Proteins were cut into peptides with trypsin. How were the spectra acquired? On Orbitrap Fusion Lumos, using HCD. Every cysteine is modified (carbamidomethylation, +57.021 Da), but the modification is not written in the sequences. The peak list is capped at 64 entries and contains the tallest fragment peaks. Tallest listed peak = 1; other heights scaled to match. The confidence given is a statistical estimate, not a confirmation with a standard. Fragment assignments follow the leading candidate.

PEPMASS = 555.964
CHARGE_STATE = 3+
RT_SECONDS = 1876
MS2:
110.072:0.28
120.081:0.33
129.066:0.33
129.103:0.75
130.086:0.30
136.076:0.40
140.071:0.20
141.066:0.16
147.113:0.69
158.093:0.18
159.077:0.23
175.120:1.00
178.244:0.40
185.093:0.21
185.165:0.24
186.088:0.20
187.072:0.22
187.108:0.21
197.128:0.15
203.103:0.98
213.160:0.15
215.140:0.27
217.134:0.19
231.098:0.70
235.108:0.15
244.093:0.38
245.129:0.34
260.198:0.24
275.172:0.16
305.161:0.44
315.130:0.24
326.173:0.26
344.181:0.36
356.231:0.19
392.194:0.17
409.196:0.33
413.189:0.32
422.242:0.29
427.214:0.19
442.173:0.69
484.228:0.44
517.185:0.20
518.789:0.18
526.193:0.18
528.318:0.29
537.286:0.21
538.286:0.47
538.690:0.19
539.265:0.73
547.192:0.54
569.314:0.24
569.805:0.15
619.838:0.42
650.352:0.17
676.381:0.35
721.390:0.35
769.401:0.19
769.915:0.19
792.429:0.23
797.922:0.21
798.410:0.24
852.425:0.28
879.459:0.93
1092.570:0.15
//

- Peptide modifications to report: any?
  No modification to report.

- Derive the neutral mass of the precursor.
  1664.870 Da [(m/z − 1.00728) × 3].

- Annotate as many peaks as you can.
  147.113,y1
260.198,y2
518.789,y9^2+
569.314,y10^2+
619.838,y11^2+
676.381,y12^2+
797.922,y15^2+
129.066,b2
186.088,b3
315.130,b4
129.103,y1-H2O
130.086,y1-NH3
158.093,a3
244.093,internal GGE
326.173,internal ELT-H2O
344.181,internal ELT
110.072,Imm-H
120.081,Imm-F

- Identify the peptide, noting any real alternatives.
  AGGELTTGFHHQAVLK (firm, 99%)

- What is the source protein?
  Hydroxylamine reductase (hcp, Q2RM63), residues 245 to 260; number of other genes with the same peptide: 1.

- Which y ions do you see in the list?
  y1, y2, y9, y10, y11, y12 and y15.

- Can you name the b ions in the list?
  b2, b3 and b4.

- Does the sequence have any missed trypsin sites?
  The peptide contains none.